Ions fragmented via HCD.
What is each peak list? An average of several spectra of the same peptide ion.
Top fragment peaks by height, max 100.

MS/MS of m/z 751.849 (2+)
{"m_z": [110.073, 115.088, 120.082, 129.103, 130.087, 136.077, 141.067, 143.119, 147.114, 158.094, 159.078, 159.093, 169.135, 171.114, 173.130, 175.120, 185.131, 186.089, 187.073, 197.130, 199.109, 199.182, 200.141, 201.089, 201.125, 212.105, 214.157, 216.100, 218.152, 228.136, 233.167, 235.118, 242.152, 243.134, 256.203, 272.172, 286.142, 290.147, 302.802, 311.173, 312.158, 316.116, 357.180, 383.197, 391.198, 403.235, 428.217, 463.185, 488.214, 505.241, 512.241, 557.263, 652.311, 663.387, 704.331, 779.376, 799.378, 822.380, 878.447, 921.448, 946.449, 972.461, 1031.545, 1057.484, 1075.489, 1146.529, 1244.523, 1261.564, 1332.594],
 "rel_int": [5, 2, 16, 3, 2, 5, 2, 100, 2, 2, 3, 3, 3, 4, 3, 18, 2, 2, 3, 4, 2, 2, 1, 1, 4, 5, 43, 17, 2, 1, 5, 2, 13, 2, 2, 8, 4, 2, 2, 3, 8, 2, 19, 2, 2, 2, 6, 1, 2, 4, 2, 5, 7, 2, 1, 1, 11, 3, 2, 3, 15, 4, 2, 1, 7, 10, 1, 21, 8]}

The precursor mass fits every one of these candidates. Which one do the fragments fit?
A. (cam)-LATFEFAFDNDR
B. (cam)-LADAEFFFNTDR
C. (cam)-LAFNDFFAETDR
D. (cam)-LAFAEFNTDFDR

Chosen: B ((cam)-LADAEFFFNTDR).

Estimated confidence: 0.99
Peak assignments:
143.119	a1
214.157	a2
1261.564	y10
357.180	b3
175.120	y1
216.100	internal-NT
120.082	F immonium
946.449	y7
242.152	b2
799.378	y6
1146.529	y9
1332.594	y11
652.311	y5
1075.489	y8
428.217	b4
557.263	b5
171.114	b1
505.241	y4
187.073	internal-AD
159.078	internal-AD-CO
316.116	internal-DAE
488.214	y4-NH3
391.198	y3
158.094	y1-NH3
290.147	y2
201.089	internal-AE
1244.523	y10-NH3
1057.484	y8-H2O
463.185	internal-DAEF
704.331	b6